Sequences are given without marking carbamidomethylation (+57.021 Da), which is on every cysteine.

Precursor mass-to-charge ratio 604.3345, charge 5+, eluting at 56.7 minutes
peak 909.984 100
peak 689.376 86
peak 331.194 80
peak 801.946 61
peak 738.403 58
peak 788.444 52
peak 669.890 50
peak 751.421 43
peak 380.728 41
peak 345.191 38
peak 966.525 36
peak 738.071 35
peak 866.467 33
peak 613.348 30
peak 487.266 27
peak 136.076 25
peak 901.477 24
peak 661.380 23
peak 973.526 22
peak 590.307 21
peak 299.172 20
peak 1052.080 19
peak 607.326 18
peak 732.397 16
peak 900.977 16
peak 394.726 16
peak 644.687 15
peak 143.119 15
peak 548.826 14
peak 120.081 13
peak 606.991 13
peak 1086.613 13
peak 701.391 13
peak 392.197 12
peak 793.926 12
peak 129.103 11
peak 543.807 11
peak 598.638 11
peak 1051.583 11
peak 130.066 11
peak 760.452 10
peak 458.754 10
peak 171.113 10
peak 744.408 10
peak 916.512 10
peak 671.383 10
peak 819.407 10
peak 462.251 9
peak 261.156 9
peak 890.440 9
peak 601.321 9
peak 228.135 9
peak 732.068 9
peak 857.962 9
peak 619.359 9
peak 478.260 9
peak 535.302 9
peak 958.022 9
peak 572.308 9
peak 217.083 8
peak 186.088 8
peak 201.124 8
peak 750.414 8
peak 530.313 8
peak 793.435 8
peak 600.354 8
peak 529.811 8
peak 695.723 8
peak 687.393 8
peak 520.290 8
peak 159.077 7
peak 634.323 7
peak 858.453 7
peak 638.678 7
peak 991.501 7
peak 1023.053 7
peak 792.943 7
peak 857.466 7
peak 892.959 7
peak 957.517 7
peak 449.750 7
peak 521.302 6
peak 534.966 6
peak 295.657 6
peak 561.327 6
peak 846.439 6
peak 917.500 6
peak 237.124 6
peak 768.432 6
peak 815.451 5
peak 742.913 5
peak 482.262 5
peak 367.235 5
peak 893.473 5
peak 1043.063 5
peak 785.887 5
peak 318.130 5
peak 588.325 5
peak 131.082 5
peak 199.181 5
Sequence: TGFRQVVQGLLSETYLEAHRIVKMNK
ID confidence: 99%
Modified residues: none
Elemental formula: C134H221N39O38S
Calculated mass: 3016.6280 Da
Intensity explained: 70%
Bonds covered: 19 of 25
Precursor neutral mass: 3016.636 Da
Stretches of unproven order: T1-G2, F3-R4, A18-I21, N25-K26
Marked peaks:
| m/z | ion |
|---|---|
| 909.98 | y15++ |
| 689.38 | b6 |
| 801.95 | y13++ |
| 788.44 | b7 |
| 669.89 | y11++ |
| 751.42 | y12++ |
| 345.19 | b6++ |
| 966.53 | y16++ |
| 866.47 | y14++ |
| 613.35 | y10++ |
| 487.27 | b9++ |
| 136.08 | imm Y |
| 901.48 | y15-NH3++ |
| 661.38 | y11-NH3++ |
| 973.53 | b9 |
| 590.31 | b5 |
| 299.17 | int. QGL |
| 1052.08 | y18++ iso1 |
| 607.33 | y15+++ iso1 |
| 900.98 | y15-H2O++ |
| 394.73 | b7++ |
| 644.69 | y16+++ |
| 143.12 | int. GL-CO |
| 548.83 | y9++ |
| 120.08 | imm F |
| 606.99 | y15+++ |
| 1086.61 | b10 |
| 701.39 | y18+++ |
| 392.20 | y3 |
| 129.10 | y1-H2O |
| 543.81 | b10++ |
| 1051.58 | y18++ |
| 760.45 | a7 |
| 458.75 | b8++ |
| 171.11 | int. GL |
| 916.51 | b8 |
| 462.25 | b4 |
| 261.16 | y2 |
| 228.14 | int. QV |
| 857.96 | y14-NH3++ |
| 619.36 | y5 |
| 478.26 | b9-H2O++ |
| 535.30 | y13+++ iso1 |
| 958.02 | y16-H2O++ iso1 |
| 217.08 | int. SE |
| 186.09 | int. QG |
| 201.12 | int. LS |
| 793.44 | y13-NH3++ |
| 600.35 | b11++ |
| 520.29 | y4 |
| 159.08 | b2 |
| 792.94 | y13-H2O++ |
| 857.47 | y14-H2O++ |
| 957.52 | y16-H2O++ |
| 449.75 | b8-H2O++ |
| 534.97 | y13+++ |
| 295.66 | b5++ |
| 742.91 | y12-NH3++ |
| 1043.06 | y18-NH3++ |
| 318.13 | int. SET |
| 131.08 | y2++ |

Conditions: Organism: Homo sapiens. The enzyme used for digestion was trypsin. Fragmentation: HCD.